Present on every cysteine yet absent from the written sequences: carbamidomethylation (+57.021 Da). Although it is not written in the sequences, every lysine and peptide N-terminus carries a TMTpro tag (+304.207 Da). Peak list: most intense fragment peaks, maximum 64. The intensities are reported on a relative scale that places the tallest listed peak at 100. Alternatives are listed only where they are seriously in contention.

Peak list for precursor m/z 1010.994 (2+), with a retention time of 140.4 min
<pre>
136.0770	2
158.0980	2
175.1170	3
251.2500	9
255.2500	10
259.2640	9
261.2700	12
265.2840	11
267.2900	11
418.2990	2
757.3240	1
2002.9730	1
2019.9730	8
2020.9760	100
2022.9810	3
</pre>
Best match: LLMMAGIDDCYTSAR
ID confidence: 0.60
Competing matches: other [0.40]
Observed mass: 2019.973 Da
Labelled peaks:
<pre>
136.0770	2 = Y immonium
158.0980	2 = n/a
175.1170	3 = y1
251.2500	9 = n/a
255.2500	10 = n/a
259.2640	9 = n/a
261.2700	12 = n/a
265.2840	11 = n/a
267.2900	11 = n/a
418.2990	2 = b1
757.3240	1 = y6
2002.9730	1 = n/a
2019.9730	8 = n/a
2020.9760	100 = prec
2022.9810	3 = n/a
</pre>

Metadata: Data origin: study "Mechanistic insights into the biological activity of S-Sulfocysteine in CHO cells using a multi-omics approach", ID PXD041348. The sample analysed here came from Cricetulus griseus. Experimental condition: run type: fraction series; strain: CHO-K1 GS; material: cells; extract: tryptic peptides, high pH reversed-phase fraction; fraction: fraction 3. Proteins were cut into peptides with trypsin. Spectra from timsTOF Pro.